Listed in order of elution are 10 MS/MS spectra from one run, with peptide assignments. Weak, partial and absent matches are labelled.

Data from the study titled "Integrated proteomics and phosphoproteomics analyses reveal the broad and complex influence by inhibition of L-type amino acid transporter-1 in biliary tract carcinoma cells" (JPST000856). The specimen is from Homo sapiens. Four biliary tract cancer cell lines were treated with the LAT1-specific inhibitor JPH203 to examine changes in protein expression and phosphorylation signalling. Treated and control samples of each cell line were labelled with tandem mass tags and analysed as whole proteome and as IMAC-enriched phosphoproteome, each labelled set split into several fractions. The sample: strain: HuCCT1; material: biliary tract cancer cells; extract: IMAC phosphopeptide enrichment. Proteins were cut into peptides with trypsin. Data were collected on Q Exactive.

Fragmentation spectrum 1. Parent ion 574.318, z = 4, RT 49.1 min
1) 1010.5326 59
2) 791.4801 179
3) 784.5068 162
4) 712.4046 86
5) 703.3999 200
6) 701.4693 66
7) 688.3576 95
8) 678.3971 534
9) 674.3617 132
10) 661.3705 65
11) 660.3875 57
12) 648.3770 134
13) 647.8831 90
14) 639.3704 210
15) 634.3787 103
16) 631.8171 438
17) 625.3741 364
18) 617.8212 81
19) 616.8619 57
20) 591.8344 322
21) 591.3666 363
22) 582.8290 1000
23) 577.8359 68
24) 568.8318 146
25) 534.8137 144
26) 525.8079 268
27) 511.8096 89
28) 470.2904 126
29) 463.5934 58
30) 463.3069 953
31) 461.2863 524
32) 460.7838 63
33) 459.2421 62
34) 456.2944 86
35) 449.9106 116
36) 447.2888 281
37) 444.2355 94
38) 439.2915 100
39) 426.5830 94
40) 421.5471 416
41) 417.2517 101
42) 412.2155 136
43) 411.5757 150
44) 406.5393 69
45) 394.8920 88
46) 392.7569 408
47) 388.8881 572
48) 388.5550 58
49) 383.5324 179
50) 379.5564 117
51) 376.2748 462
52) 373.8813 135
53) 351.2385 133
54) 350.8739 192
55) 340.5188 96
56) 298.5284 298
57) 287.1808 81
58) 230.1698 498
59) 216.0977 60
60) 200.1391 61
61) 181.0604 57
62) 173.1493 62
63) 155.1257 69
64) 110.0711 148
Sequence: [+229.1629]-K[+229.1629]NT[+79.9663]HENIQLSQSK[+229.1629]
Confidence: confident
Next best: none in contention
Species: Homo sapiens
Assigned peaks:
110.0711: imm(H)
216.0977: internal SQ
230.1698: tag ion
287.1808: y3-H2O^2
340.5188: b4^3
351.2385: b2^2
376.2748: y1
383.5324: b5^3
392.7569: b3-H3PO4^2
421.5471: b6^3
459.2421: b7^3
461.2863: b4-H3PO4^2
463.3069: y2
525.8079: b5-H3PO4^2
582.8290: b6-H3PO4^2
591.3666: y3
631.8171: b6^2
639.3704: b7-H3PO4^2
660.3875: y4-H2O
661.3705: y4-NH3
678.3971: y4
688.3576: b7^2
701.4693: b2
703.3999: b8-H3PO4^2
784.5068: b3-H3PO4
791.4801: y5

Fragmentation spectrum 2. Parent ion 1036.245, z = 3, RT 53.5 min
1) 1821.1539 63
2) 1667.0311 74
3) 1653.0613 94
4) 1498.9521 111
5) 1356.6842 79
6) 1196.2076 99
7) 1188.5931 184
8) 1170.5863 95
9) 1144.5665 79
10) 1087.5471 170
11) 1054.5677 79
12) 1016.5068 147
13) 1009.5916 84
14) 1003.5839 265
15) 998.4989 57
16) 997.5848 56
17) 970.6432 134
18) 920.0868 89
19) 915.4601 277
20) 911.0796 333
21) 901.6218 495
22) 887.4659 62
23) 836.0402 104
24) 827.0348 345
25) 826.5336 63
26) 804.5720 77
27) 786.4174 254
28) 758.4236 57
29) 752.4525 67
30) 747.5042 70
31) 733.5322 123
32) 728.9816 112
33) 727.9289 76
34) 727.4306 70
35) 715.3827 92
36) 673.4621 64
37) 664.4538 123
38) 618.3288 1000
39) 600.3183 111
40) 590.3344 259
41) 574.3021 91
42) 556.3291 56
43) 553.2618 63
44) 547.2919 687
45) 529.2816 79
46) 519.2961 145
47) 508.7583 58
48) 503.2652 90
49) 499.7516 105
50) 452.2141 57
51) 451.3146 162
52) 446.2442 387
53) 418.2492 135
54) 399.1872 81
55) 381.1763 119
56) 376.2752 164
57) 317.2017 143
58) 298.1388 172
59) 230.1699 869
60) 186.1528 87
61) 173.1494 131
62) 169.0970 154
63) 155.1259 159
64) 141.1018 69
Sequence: [+229.1629]-SETAPAETATPAPVEK[+229.1629]S[+79.9663]PAK[+229.1629]K[+229.1629]
Confidence: confident
Next best: none in contention
Species: Homo sapiens
Assigned peaks:
141.1018: internal AP-CO
169.0970: internal AP
230.1699: tag ion
298.1388: internal PAE
317.2017: b1
376.2752: y1
399.1872: internal ETAP
418.2492: a2
446.2442: b2
451.3146: y4^2
519.2961: a3
529.2816: b3-H2O
547.2919: b3
590.3344: a4
600.3183: b4-H2O
618.3288: b4
664.4538: y6-H3PO4^2
715.3827: b5
728.9816: y7-H3PO4^2
733.5322: y2
758.4236: a6
786.4174: b6
804.5720: y3
827.0348: y9-H3PO4^2
887.4659: a7
901.6218: y4
911.0796: y11-H3PO4^2
915.4601: b7
970.6432: y5-H3PO4
998.4989: b8-H2O
1003.5839: precursor-H3PO4^3
1016.5068: b8
1054.5677: b17-H3PO4^2
1087.5471: b9
1170.5863: b10-H2O
1188.5931: b10
1196.2076: y17-H3PO4^2
1356.6842: b12
1653.0613: y9-H3PO4
1821.1539: y11-H3PO4

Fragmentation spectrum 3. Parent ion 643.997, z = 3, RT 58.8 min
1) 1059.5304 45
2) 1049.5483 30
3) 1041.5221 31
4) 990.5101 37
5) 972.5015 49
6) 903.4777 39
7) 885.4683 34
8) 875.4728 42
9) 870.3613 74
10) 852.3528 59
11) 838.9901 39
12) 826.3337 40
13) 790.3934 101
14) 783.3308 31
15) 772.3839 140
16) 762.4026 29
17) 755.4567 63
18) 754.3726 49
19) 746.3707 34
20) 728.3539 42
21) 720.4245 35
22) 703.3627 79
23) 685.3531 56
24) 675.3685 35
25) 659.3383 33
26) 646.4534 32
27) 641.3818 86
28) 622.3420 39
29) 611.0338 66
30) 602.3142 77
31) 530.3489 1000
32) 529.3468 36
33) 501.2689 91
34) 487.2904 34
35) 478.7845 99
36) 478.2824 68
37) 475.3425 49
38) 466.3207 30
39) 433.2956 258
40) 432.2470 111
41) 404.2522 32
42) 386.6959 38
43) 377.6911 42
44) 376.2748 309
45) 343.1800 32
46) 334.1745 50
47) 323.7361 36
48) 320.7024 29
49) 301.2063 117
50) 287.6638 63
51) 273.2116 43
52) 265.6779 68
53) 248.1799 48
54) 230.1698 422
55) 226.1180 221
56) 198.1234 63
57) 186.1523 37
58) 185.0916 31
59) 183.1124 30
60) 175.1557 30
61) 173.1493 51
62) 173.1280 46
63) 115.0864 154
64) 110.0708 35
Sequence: [+229.1629]-AMS[+79.9663]TTSISSPQPGK[+229.1629]
Confidence: probable
Next best: [+229.1629]-AMST[+79.9663]TSISSPQPGK[+229.1629] (unlikely)
These differ only in where the modification sits.
Species: Homo sapiens
Assigned peaks under the best match:
185.0916: internal SP
198.1234: internal PQ-CO
226.1180: internal PQ
230.1698: tag ion
265.6779: y3^2
273.2116: a1
301.2063: b1
376.2748: y1
404.2522: a2
432.2470: b2
433.2956: y2
501.2689: b3-H3PO4
530.3489: y3
602.3142: b4-H3PO4
641.3818: y4-NH3
703.3627: b5-H3PO4
755.4567: y5
783.3308: b5-H2O
790.3934: b6-H3PO4
870.3613: b6-H2O
903.4777: b7-H3PO4
990.5101: b8-H3PO4

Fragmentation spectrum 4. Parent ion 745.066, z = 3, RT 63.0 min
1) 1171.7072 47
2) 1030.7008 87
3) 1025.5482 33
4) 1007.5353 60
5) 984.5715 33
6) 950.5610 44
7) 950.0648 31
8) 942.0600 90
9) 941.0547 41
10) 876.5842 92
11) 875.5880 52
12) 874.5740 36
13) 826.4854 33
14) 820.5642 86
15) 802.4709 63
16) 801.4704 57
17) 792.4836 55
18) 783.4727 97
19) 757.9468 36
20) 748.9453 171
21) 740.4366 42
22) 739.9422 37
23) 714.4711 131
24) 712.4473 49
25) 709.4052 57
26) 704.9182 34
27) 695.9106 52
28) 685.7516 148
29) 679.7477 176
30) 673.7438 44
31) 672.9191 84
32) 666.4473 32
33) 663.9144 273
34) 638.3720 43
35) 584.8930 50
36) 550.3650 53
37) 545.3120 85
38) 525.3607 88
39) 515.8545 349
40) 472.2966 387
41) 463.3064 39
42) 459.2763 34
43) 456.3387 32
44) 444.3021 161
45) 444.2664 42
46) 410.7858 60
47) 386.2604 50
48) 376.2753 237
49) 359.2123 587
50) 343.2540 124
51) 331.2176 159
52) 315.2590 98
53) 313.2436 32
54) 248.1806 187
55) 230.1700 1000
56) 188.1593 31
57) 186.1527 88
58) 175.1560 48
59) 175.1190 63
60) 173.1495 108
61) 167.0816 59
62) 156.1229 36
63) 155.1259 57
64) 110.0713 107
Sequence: [+229.1629]-EIPS[+79.9663]ATQS[+79.9663]PISK[+229.1629]K[+229.1629]
Confidence: likely
Next best: [+229.1629]-EIPSAT[+79.9663]QS[+79.9663]PISK[+229.1629]K[+229.1629] (unlikely)
These differ only in where the modification sits.
Species: Homo sapiens
Assigned peaks under the best match:
230.1700: tag ion
331.2176: a1
359.2123: b1
376.2753: y1
410.7858: y3^2
444.3021: a2
472.2966: b2
515.8545: y5^2
550.3650: y6-H3PO4^2
638.3720: b4-H3PO4
709.4052: b5-H3PO4
820.5642: y3
1030.7008: y5

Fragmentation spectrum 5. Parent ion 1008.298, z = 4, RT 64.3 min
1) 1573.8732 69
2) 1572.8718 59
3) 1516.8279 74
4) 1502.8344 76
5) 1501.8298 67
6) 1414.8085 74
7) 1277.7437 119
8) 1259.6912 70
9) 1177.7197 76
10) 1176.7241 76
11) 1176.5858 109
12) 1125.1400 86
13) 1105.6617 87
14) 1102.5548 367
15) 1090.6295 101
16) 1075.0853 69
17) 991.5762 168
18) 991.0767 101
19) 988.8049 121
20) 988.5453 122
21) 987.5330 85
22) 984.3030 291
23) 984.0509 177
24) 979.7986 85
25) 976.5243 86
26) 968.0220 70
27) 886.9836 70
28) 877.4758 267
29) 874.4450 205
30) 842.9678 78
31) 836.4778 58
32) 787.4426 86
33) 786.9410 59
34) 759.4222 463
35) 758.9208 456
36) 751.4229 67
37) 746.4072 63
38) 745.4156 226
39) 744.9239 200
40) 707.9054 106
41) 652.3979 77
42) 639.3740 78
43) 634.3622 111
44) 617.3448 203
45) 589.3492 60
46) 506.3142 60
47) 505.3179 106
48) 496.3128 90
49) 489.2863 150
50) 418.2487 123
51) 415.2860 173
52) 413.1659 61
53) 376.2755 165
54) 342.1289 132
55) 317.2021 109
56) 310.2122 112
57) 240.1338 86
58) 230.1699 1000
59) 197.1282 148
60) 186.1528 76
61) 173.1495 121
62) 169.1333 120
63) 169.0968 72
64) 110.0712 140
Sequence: [+229.1629]-STAQQELDGK[+229.1629]PAS[+79.9663]PTPVIVASHTANK[+229.1629]EEK[+229.1629]
Confidence: probable
Next best: [+229.1629]-STAQQELDGK[+229.1629]PASPT[+79.9663]PVIVASHTANK[+229.1629]EEK[+229.1629] (unlikely)
These differ only in where the modification sits.
Species: Homo sapiens
Assigned peaks under the best match:
110.0712: imm(H)
169.0968: internal PA
169.1333: internal PV-CO
197.1282: internal PV
230.1699: tag ion
310.2122: internal PVI
317.2021: b1
376.2755: y1
415.2860: internal GK[+229.1629]
418.2487: b2
489.2863: b3
496.3128: y4^2
505.3179: y2
589.3492: a4
617.3448: b4
634.3622: y3
639.3740: y7^2
707.9054: y8^2
751.4229: y9^2
758.9208: b10^2
759.4222: b10^2 13C
786.9410: y10^2
787.4426: y10^2 13C
836.4778: y11^2
842.9678: b12^2
874.4450: b6
877.4758: b13-H3PO4^2
976.5243: b15-H3PO4^2
987.5330: b7
991.0767: y14^2
991.5762: y14^2 13C
1102.5548: b8
1105.6617: y5
1259.6912: b21-H3PO4^2
1277.7437: y7
1414.8085: y8
1501.8298: y9
1502.8344: y9 13C
1516.8279: b10
1572.8718: y10
1573.8732: y10 13C

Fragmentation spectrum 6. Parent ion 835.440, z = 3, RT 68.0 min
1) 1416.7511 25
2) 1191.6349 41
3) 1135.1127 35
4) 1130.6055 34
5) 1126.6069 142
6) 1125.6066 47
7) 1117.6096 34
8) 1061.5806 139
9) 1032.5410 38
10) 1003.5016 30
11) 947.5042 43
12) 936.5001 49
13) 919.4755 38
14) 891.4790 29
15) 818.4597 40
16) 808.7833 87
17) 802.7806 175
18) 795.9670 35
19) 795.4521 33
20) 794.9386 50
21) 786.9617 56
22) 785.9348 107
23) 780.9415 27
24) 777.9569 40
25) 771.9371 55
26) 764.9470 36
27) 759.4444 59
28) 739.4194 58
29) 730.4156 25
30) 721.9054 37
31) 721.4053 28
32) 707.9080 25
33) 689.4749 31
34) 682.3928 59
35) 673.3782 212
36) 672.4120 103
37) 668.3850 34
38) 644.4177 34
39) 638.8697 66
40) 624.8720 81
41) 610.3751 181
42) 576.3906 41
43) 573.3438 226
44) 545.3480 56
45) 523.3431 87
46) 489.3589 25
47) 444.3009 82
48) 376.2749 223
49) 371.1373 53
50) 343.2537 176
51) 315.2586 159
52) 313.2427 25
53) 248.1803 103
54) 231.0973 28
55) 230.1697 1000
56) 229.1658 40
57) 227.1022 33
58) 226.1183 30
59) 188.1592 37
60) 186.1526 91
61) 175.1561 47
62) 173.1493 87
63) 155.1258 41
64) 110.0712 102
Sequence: [+229.1629]-ITEVSC[+57.0215]K[+229.1629]S[+79.9663]PQPESFK[+229.1629]
Confidence: confident
Next best: none in contention
Species: Homo sapiens
Assigned peaks:
226.1183: internal PQ
227.1022: internal PE
230.1697: tag ion
231.0973: internal TE
315.2586: a1
343.2537: b1
376.2749: y1
444.3009: b2
523.3431: y2
545.3480: a3
573.3438: b3
610.3751: y3
638.8697: b7^2
644.4177: a4
672.4120: b4
673.3782: b8-H3PO4^2
721.4053: y4-H2O
721.9054: b9-H3PO4^2
739.4194: y4
759.4444: b5
785.9348: b10-H3PO4^2
802.7806: precursor-H3PO4^3
818.4597: y5-H2O
891.4790: a6
919.4755: b6
947.5042: y6-NH3
1032.5410: y14-H3PO4^2
1061.5806: y7
1130.6055: y8-H3PO4

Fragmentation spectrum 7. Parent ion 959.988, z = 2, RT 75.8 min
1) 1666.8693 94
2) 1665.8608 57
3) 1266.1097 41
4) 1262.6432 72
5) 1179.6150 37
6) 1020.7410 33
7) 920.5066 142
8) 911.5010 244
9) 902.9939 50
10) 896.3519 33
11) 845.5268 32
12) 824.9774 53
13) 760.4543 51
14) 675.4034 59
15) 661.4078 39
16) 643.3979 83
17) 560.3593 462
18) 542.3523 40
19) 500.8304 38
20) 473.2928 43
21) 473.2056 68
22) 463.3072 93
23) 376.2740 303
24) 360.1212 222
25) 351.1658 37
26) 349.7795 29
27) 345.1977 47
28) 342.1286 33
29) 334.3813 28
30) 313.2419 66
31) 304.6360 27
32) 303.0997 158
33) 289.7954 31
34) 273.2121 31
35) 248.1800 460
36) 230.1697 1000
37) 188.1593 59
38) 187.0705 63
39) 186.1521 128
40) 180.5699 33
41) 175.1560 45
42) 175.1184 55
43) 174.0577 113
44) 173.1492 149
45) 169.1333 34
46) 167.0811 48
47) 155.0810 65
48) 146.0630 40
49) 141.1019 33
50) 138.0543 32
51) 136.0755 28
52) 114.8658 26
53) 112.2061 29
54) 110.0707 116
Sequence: [+42.0106]-MEGISNFK[+229.1629]T[+79.9663]PSK[+229.1629]
Confidence: probable
Next best: [+42.0106]-MEGIS[+79.9663]NFK[+229.1629]TPSK[+229.1629] (unlikely)
These differ only in where the modification sits.
Species: Homo sapiens
Assigned peaks under the best match:
146.0630: a1
174.0577: b1
230.1697: tag ion
303.0997: b2
360.1212: b3
376.2740: y1
463.3072: y2
473.2056: b4
542.3523: y3-H2O
560.3593: y3
643.3979: y4-H3PO4

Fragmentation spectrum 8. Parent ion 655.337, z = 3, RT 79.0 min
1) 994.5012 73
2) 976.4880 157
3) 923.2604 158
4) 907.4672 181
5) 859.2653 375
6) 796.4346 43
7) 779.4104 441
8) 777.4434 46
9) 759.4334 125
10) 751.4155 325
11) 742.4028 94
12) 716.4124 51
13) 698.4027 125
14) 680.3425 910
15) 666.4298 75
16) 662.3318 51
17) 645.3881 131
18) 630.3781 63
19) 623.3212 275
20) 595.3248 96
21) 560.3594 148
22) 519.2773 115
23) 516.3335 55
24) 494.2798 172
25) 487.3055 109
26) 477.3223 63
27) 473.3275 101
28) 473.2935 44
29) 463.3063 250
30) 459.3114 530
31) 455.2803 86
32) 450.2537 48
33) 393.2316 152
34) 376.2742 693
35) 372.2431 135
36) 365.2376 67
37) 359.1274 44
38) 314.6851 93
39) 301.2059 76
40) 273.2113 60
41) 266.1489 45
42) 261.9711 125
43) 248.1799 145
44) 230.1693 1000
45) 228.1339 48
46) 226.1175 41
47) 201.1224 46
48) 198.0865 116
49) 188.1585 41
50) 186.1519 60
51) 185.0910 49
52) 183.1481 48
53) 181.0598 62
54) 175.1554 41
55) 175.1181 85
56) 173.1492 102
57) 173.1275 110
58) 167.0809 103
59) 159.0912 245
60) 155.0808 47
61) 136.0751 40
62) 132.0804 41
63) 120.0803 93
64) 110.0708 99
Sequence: [+229.1629]-YTEGVQSLNWT[+79.9663]K[+229.1629]
Confidence: confident
Next best: none in contention
Species: Homo sapiens
Assigned peaks:
136.0751: imm(Y)
159.0912: imm(W)
173.1275: internal SL-CO
201.1224: internal SL
228.1339: internal VQ
230.1693: tag ion
365.2376: a1
376.2742: y1
393.2316: b1
459.3114: y2-H3PO4
494.2798: b2
595.3248: a3
623.3212: b3
645.3881: y3-H3PO4
662.3318: b4-H2O
680.3425: b4
751.4155: a5
759.4334: y4-H3PO4
779.4104: b5
907.4672: b6
976.4880: b7-H2O
994.5012: b7

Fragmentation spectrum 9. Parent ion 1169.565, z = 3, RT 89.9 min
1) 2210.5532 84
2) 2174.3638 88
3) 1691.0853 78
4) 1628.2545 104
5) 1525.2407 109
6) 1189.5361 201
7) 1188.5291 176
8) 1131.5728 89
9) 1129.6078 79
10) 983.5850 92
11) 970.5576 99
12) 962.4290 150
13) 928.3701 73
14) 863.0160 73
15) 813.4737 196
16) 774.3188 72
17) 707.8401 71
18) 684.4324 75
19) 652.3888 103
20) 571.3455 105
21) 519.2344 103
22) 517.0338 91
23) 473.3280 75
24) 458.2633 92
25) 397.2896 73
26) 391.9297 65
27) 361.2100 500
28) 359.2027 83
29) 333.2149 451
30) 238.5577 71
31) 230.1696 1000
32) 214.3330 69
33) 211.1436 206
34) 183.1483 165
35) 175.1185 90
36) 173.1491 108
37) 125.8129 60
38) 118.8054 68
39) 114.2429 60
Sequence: [+229.1629]-MPLLELGGETTPPLSTERS[+79.9663]PEAVGSEC[+57.0215]PSR
Confidence: possible
Next best: [+229.1629]-MPLLELGGETT[+79.9663]PPLSTERSPEAVGSEC[+57.0215]PSR (unlikely); [+229.1629]-MPLLELGGETTPPLS[+79.9663]TERSPEAVGSEC[+57.0215]PSR (unlikely); [+229.1629]-MPLLELGGET[+79.9663]TPPLSTERSPEAVGSEC[+57.0215]PSR (unlikely)
These differ only in where the modification sits.
Species: Homo sapiens
Assigned peaks under the best match:
175.1185: y1
183.1483: internal PL-CO
211.1436: internal PL
230.1696: tag ion
333.2149: a1
359.2027: y3
361.2100: b1
458.2633: b2
519.2344: y4
571.3455: b3
684.4324: b4
774.3188: y7-H2O
813.4737: b5
962.4290: y9
983.5850: b7
1188.5291: y11
1189.5361: y11 13C

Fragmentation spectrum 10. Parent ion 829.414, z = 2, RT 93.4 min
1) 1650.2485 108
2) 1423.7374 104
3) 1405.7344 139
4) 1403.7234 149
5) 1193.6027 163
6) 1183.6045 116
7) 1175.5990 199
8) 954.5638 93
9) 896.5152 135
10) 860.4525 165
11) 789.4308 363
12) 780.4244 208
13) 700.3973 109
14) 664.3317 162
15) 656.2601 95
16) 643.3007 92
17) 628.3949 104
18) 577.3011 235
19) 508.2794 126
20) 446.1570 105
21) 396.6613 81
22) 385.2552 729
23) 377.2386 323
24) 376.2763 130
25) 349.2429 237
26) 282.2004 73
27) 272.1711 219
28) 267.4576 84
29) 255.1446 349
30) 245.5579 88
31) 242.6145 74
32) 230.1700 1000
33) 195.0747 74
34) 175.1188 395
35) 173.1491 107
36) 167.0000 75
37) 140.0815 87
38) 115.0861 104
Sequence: [+229.1629]-FMS[+79.9663]SPVLSDLPR
Confidence: possible
Next best: [+229.1629]-FMSS[+79.9663]PVLSDLPR (possible)
These differ only in where the modification sits.
Species: Homo sapiens
Assigned peaks under the best match:
175.1188: y1
230.1700: tag ion
255.1446: y2-NH3
272.1711: y2
349.2429: a1
377.2386: b1
385.2552: y3
508.2794: b2
577.3011: b3-H3PO4
664.3317: b4-H3PO4
700.3973: y6
780.4244: precursor-H3PO4^2
860.4525: b6-H3PO4
896.5152: y8
1175.5990: b9-H3PO4
1183.6045: y11-H3PO4